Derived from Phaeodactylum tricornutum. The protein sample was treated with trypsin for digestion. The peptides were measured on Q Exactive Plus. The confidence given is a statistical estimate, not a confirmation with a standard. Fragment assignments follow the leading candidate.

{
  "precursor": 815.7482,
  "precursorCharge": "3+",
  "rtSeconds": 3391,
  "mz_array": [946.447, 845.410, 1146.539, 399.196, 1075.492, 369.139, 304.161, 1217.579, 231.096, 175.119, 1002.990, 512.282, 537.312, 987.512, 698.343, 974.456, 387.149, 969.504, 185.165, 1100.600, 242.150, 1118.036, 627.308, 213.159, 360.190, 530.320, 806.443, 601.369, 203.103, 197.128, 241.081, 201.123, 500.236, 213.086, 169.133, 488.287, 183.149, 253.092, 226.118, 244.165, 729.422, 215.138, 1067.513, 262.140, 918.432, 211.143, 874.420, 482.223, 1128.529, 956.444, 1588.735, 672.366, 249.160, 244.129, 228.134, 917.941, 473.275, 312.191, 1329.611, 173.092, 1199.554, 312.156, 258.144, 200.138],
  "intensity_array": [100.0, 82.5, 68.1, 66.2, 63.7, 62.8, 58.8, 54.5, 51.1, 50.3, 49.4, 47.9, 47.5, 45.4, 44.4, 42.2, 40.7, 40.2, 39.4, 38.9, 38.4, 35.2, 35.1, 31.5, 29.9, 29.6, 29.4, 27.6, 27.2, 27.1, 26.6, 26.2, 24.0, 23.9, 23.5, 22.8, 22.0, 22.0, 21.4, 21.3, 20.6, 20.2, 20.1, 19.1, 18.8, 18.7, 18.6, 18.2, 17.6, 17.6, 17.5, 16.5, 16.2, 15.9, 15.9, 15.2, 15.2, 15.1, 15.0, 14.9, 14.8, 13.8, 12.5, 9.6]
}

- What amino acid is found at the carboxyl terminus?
  Lysine (K).

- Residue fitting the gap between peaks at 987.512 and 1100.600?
  Here the gap is 113.088, a match for leucine or isoleucine (L/I) with its residue mass of 113.084.

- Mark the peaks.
  y2 (262.14), y3 (399.20), y4 (512.28), y5 (627.31), y6 (698.34), y7 (845.41), y8 (974.46), y9 (1075.49), y10 (1146.54), y11 (1217.58), b3 (387.15), b4 (500.24), b8 (987.51), b9 (1100.60), y2-H2O (244.13), y8-H2O (956.44), y10-H2O (1128.53), y11-H2O (1199.55), b2-H2O (241.08), b3-H2O (369.14), b4-H2O (482.22), b7-H2O (806.44), b8-H2O (969.50), a2 (231.10), internal-PV-CO (169.13), internal-AT (173.09), internal-PV (197.13), internal-QL (242.15), internal-HD (253.09), internal-PVY (360.19), internal-PVYL (473.28), internal-KPVY (488.29), internal-PVYLQA (672.37)

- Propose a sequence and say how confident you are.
  #1 EEQLKPVYLQAATEFADLHDK, probability 0.99

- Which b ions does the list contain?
  b3, b4, b8 and b9.

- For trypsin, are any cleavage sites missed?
  None present.

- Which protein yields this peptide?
  Acetyl-coa carboxylase (ACC1, B7G7S4), residues 1962 to 1982.